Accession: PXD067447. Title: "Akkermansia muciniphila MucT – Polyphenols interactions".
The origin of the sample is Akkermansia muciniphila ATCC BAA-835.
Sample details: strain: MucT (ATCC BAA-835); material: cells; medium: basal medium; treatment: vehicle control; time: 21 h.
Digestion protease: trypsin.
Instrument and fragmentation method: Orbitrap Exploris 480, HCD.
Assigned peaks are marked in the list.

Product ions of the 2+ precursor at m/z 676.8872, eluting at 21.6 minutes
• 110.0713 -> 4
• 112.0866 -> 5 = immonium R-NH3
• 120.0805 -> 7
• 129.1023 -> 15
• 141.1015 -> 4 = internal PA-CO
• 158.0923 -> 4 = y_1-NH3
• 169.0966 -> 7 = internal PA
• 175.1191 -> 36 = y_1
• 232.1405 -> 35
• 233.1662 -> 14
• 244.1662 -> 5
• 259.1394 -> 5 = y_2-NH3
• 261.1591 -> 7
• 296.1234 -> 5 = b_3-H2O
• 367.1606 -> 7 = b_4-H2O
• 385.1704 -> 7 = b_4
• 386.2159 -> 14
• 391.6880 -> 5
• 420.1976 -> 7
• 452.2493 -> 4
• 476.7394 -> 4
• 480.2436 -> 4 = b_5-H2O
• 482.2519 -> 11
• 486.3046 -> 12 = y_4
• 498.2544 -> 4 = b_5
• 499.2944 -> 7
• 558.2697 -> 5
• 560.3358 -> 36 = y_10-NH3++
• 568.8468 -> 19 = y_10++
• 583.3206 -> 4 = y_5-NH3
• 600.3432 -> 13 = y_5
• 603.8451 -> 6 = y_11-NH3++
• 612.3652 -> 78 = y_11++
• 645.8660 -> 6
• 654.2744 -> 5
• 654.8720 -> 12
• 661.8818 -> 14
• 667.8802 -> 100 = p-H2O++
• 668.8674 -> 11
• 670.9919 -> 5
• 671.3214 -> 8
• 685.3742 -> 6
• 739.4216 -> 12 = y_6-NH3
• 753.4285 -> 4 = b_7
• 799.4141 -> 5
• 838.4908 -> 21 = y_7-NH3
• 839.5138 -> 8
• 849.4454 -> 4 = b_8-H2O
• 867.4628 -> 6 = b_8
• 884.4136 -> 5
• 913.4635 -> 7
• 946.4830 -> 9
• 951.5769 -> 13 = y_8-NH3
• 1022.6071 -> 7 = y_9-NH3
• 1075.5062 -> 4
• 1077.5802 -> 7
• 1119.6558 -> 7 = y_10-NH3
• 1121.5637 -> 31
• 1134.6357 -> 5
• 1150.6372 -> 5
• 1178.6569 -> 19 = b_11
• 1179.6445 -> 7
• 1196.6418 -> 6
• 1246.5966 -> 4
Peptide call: ESPAIVRNPLTR
Est. probability: 0.99
Other possibilities: none close
Elemental formula: C58H101N19O18
Mass error: +2.0 ppm
Bond coverage: 7 of 11
Order not shown by the fragments: P3-A4, V6-R7, P9-T11